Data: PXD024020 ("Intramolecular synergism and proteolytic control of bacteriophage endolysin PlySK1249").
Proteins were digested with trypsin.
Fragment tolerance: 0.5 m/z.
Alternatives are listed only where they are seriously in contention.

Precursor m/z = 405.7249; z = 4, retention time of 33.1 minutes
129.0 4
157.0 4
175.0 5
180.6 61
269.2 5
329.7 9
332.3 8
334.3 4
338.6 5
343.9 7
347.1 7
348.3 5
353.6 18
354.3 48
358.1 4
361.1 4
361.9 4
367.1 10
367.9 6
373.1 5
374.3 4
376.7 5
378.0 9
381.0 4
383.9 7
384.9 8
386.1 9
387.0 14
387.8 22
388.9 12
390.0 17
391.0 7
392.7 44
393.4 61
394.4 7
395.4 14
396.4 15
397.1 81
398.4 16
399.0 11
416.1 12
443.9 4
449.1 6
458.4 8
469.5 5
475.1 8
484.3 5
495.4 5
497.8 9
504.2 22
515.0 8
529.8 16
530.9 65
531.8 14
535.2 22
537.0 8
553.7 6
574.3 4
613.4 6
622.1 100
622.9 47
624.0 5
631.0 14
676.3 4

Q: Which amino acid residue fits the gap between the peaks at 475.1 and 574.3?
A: A gap of 99.2 fits valine (V), residue mass 99.1.

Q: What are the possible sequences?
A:
1. QFVNHGHILVDGKR: secure

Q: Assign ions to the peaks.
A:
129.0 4 n/a
157.0 4 n/a
175.0 5 y(1)
180.6 61 y(3)++
269.2 5 n/a
329.7 9 n/a
332.3 8 n/a
334.3 4 n/a
338.6 5 n/a
343.9 7 n/a
347.1 7 n/a
348.3 5 n/a
353.6 18 n/a
354.3 48 n/a
358.1 4 n/a
361.1 4 n/a
361.9 4 n/a
367.1 10 n/a
367.9 6 n/a
373.1 5 n/a
374.3 4 n/a
376.7 5 n/a
378.0 9 y(10)+++
381.0 4 n/a
383.9 7 n/a
384.9 8 n/a
386.1 9 n/a
387.0 14 n/a
387.8 22 n/a
388.9 12 n/a
390.0 17 n/a
391.0 7 n/a
392.7 44 n/a
393.4 61 n/a
394.4 7 n/a
395.4 14 n/a
396.4 15 n/a
397.1 81 n/a
398.4 16 n/a
399.0 11 n/a
416.1 12 y(11)+++
443.9 4 n/a
449.1 6 n/a
458.4 8 n/a
469.5 5 y(8)++
475.1 8 y(4)
484.3 5 n/a
495.4 5 n/a
497.8 9 y(9)++
504.2 22 n/a
515.0 8 b(9)-H2O++
529.8 16 n/a
530.9 65 n/a
531.8 14 n/a
535.2 22 n/a
537.0 8 n/a
553.7 6 n/a
574.3 4 y(5)
613.4 6 n/a
622.1 100 b(11)-H2O++
622.9 47 n/a
624.0 5 n/a
631.0 14 b(11)++
676.3 4 n/a

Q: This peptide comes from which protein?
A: Small ribosomal subunit protein uS4 (rpsD, Q8E2M6, Streptococcus agalactiae), residues 113 to 126; it is shared, with other genes numbering 1.

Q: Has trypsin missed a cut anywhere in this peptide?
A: Missed cleavage count: 1; located after K13.